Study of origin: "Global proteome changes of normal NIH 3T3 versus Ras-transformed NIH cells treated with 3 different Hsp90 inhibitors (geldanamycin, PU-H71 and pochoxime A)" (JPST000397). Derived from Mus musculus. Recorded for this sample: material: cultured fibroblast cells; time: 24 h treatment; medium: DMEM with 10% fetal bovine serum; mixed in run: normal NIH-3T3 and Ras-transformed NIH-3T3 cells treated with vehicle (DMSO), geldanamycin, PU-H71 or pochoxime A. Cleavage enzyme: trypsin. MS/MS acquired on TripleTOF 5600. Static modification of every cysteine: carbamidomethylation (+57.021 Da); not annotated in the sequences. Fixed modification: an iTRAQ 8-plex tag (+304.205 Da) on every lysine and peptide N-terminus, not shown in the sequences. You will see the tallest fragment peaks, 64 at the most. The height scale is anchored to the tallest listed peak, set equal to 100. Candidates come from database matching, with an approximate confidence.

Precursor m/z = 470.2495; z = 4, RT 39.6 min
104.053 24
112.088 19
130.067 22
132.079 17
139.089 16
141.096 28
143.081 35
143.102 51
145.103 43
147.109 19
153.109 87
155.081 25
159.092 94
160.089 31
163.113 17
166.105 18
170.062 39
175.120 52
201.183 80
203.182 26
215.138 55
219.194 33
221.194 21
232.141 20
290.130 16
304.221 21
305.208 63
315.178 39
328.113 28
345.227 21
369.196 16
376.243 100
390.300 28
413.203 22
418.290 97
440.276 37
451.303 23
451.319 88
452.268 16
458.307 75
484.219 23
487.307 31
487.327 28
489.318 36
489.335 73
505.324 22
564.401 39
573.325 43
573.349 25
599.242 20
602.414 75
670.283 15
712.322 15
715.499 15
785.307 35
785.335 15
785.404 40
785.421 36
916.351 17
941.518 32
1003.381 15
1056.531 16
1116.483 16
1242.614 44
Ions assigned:
* 104.053 = imm(M)
* 112.088 = imm(R-NH3)
* 159.092 = imm(W)
* 175.120 = y1
* 232.141 = y2
* 328.113 = PDD internal
* 345.227 = y3
* 390.300 = a1
* 418.290 = b1
* 458.307 = y4
* 487.327 = b2-H2O
* 505.324 = b2
* 573.325 = y5
* 785.421 = y7
* 941.518 = y8
* 1056.531 = y9
* 1242.614 = y10
Peptide call: LSMWDRPDDLIGR
Estimated confidence: 99%
Mods: only the fixed ones; Molecular formula: C75[13C]7H132N23[15N]O24S; Calculated mass: 1876.9772 Da; Error: -4.4 ppm; Matched intensity: 30%; Bond coverage: 11 of 12; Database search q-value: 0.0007; Protein: Transcription elongation regulator 1 (Tcerg1, Q8CGF7); Location: 555-567; Order taken from the database: P7-D8